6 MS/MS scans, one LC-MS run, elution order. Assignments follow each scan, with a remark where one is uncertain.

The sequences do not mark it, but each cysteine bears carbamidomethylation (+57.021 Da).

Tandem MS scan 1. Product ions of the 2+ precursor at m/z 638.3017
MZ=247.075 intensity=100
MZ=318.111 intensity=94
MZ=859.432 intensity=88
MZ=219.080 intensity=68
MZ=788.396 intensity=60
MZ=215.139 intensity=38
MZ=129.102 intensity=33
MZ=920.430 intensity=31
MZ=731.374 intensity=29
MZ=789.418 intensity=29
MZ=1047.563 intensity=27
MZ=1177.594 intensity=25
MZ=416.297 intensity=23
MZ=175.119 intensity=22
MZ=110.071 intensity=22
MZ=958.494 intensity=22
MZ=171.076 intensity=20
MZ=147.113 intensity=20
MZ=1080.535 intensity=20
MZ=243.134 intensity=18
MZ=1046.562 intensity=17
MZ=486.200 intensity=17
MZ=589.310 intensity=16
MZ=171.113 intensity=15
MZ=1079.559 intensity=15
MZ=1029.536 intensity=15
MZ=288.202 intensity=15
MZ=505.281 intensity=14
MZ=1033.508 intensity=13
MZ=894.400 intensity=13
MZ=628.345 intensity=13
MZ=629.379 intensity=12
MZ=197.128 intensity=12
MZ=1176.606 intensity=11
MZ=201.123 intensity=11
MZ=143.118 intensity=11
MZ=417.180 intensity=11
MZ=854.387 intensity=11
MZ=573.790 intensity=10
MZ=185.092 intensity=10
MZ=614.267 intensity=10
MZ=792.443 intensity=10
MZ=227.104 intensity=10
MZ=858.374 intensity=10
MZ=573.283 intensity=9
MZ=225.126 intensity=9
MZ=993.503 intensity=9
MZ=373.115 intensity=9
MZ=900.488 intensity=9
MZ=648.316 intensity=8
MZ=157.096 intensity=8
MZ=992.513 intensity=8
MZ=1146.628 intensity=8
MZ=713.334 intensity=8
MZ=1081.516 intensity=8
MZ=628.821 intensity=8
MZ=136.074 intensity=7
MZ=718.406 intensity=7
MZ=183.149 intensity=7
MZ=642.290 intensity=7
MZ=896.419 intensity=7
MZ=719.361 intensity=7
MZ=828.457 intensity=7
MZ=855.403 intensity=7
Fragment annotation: 147.113 [y1], 505.281 [y4], 731.374 [y6], 788.396 [y7], 859.432 [y8], 958.494 [y9], 1029.536 [y10], 247.075 [b2], 318.111 [b3], 417.180 [b4], 642.290 [b7], 129.102 [y1-H2O], 219.080 [a2], 143.118 [int(AV-CO)], 171.113 [int(AV)], 227.104 [int(PE)], 486.200 [int(PEMQ)]
Suggested sequence: DMAVAGPEMQVK - probable
Calculated monoisotopic mass: 1274.5999 Da | Explained intensity: 49% | Source protein: Major vault protein (MVP, Q3SYU9) | Protein positions: 809-820 | Species: Bos taurus

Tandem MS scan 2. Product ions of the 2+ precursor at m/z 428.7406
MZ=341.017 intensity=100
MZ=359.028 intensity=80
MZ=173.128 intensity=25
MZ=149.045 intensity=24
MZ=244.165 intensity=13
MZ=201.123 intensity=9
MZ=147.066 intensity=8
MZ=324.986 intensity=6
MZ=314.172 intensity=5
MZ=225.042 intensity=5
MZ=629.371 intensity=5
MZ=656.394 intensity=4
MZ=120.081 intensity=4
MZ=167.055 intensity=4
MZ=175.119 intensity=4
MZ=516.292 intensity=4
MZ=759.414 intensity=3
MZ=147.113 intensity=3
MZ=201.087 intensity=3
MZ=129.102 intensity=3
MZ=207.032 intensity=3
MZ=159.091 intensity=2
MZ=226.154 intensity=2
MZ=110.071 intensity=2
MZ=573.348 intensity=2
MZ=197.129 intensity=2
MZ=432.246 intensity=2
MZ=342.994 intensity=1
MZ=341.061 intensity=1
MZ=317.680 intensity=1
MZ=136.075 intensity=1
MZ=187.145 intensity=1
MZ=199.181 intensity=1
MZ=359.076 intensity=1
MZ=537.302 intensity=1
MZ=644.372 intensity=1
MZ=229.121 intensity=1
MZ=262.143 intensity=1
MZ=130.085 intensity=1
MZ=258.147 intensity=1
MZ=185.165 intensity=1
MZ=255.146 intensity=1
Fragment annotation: 147.113 [y1], 573.348 [y5], 129.102 [y1-H2O], 130.085 [y1-NH3]
Suggested sequence: GPERRGGK - probable
Calculated monoisotopic mass: 855.4675 Da | Explained intensity: 2% | Source protein: ATP-dependent RNA helicase DDX54 (DDX54, A0A3Q1MU57) | Protein positions: 838-845 | Species: Bos taurus

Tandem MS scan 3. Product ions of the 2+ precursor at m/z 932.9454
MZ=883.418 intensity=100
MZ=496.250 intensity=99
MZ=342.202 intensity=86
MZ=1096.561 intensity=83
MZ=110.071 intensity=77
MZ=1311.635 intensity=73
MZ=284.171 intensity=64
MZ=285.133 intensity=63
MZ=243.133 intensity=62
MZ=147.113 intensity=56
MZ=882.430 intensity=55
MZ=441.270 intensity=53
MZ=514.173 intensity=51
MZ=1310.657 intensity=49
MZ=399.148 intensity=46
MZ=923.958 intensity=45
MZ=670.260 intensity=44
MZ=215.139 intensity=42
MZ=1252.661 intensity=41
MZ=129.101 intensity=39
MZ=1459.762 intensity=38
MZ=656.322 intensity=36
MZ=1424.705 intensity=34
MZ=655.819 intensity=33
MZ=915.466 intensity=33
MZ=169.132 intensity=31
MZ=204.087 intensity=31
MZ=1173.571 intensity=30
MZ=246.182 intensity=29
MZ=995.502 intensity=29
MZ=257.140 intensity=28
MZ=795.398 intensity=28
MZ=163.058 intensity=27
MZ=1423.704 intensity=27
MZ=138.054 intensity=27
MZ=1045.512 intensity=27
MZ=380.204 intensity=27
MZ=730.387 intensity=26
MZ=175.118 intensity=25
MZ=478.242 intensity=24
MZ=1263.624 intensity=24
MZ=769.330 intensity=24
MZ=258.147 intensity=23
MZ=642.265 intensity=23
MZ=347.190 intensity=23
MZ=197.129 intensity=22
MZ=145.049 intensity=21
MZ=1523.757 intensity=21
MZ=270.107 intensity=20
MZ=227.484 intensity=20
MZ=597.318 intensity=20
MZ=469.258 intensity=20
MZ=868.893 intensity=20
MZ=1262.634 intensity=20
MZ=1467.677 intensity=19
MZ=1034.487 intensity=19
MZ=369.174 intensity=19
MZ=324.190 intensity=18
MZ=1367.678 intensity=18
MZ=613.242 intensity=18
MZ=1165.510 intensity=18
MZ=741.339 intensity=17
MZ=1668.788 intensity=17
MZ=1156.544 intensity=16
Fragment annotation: 147.113 [y1], 284.171 [y2], 496.250 [y4], 795.398 [y7], 882.430 [y8], 995.502 [y9], 1096.561 [y10], 1252.661 [y12], 1367.678 [y13], 1668.788 [y16], 883.418 [y17^2+], 197.129 [b2], 369.174 [b4], 613.242 [b6], 670.260 [b7], 769.330 [b8], 129.101 [y1-H2O], 478.242 [y4-H2O], 169.132 [a2], 741.339 [a8], 923.958 [p-H2O^2+], 258.147 [int(GVT)], 270.107 [int(PGD)], 399.148 [int(PGDE)], 514.173 [int(PGDED)], 110.071 [immonium H]
Suggested sequence: VPGDEDGVTISGLEPDHK - confident
Calculated monoisotopic mass: 1863.8850 Da | Explained intensity: 47%
Likely also present: EIVVIHQDQEALNEVK (2+, m/z 932.50): 243.133 [b2], 246.182 [y2], 342.202 [b3], 441.270 [b4], 1045.512 [y9], 1173.571 [y10], 1262.634 [b11]

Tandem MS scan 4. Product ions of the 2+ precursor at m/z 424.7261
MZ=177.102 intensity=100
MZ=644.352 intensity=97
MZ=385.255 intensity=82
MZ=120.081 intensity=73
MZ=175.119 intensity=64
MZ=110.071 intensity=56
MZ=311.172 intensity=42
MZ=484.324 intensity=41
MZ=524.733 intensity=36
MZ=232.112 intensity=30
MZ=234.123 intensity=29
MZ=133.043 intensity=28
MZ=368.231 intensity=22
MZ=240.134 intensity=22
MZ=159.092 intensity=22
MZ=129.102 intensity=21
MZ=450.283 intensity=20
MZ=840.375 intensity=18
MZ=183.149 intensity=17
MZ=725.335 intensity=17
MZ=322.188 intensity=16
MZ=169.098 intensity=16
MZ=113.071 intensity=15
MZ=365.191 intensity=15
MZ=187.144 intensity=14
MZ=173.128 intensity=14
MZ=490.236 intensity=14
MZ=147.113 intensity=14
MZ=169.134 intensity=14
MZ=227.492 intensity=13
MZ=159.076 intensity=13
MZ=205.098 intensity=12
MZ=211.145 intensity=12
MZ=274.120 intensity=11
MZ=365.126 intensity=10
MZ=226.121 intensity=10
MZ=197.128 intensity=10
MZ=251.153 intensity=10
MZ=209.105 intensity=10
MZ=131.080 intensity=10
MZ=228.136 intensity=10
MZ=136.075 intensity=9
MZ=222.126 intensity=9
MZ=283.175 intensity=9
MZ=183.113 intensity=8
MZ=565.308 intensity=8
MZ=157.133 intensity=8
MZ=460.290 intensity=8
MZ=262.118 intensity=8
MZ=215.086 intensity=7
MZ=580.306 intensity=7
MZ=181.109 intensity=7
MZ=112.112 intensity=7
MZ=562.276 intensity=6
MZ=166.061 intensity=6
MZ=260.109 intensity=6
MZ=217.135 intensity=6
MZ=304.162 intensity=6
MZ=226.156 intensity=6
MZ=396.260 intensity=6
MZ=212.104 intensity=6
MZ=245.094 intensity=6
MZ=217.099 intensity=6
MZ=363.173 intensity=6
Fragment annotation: 175.119 [y1], 385.255 [y3], 484.324 [y4], 644.352 [y5], 205.098 [b2], 365.126 [b3], 368.231 [y3-NH3], 177.102 [a2], 120.081 [immonium F], 133.043 [immonium C(cam)]
Suggested sequence: GFCVPIR - probable
Calculated monoisotopic mass: 847.4374 Da | Explained intensity: 42%

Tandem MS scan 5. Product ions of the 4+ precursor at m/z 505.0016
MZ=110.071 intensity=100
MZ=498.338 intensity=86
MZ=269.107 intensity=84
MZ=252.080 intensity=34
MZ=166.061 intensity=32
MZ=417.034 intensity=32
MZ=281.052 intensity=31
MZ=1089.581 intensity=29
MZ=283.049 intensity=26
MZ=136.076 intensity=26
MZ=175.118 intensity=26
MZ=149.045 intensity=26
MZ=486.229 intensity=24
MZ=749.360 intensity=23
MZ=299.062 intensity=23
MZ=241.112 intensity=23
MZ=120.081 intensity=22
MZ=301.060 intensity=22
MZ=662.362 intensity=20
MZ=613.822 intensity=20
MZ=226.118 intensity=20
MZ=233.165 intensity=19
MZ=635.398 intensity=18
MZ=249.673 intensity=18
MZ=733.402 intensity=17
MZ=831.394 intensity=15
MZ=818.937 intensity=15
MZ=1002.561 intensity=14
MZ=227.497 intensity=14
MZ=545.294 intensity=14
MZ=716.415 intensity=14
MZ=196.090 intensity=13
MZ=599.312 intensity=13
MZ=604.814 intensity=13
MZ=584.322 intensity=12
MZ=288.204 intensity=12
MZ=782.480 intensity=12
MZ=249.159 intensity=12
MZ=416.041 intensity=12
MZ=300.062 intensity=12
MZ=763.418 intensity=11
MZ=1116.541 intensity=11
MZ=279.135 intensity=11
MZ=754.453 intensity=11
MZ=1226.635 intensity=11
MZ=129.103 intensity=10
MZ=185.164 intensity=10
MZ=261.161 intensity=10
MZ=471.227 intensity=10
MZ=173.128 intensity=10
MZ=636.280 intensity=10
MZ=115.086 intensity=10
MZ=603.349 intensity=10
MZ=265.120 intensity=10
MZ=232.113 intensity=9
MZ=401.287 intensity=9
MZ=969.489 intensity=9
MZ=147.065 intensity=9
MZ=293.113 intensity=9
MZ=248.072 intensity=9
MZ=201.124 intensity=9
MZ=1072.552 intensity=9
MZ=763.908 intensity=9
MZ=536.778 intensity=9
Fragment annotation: 831.394 [y7], 1072.552 [y9], 536.778 [y9^2+], 486.229 [b6], 599.312 [b7], 129.103 [y1-H2O], 471.227 [y8-H2O^2+], 110.071 [immonium H], 120.081 [immonium F]
Suggested sequence: KEGGGGISCVLQDGHVFEK - possible
Likely also present: MHPQSVLHSGYFHPLLR (4+, m/z 505.51): 175.118 [y1], 269.107 [b2], 288.204 [y2], 401.287 [y3], 498.338 [y4], 635.398 [y5], 1089.581 [y9], 1226.635 [y10]

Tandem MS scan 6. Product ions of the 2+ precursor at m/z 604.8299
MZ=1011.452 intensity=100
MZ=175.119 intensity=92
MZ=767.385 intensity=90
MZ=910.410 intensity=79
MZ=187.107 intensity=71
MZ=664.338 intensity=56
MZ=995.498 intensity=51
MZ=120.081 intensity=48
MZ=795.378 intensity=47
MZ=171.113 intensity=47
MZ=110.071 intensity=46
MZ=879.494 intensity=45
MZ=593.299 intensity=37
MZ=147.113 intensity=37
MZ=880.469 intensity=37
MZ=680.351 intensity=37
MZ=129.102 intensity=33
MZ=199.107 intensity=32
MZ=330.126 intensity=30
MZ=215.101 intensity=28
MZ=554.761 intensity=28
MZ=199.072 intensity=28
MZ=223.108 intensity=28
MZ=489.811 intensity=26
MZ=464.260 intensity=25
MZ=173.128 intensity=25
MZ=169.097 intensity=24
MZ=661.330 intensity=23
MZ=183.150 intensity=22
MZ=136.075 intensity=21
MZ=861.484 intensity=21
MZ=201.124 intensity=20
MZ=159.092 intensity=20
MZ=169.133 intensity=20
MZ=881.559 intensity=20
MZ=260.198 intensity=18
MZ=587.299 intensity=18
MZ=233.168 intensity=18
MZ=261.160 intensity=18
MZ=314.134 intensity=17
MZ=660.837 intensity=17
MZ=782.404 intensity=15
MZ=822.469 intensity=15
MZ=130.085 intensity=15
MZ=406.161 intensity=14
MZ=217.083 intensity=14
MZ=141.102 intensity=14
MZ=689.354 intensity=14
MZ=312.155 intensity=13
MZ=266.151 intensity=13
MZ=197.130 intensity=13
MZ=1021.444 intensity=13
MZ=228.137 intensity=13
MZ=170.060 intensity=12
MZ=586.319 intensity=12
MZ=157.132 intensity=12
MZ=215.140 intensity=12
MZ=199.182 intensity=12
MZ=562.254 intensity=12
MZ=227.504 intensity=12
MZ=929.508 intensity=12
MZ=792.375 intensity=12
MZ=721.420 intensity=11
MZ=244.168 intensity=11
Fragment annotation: 147.113 [y1], 260.198 [y2], 721.420 [y6], 822.469 [y7], 879.494 [y8], 217.083 [b2], 129.102 [y1-H2O], 130.085 [y1-NH3], 861.484 [y8-H2O], 199.072 [b2-H2O], 312.155 [b3-H2O], 120.081 [immonium F]
Suggested sequence: [Acetyl]-SSLGTSFVQIK - probable
Calculated monoisotopic mass: 1207.6449 Da | Explained intensity: 17% | Source protein: Mitogen-activated protein kinase kinase kinase 20 (MAP3K20, A0A3Q1LH95) | Protein positions: 2-12 | Species: Bos taurus

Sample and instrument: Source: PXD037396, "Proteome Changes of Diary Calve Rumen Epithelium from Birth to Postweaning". The specimen is from Bos taurus. Sample conditions: strain: Holstein; material: rumen epithelium. enzyme=trypsin. The peptide ions were fragmented by HCD; the mass spectrometer was Q Exactive HF.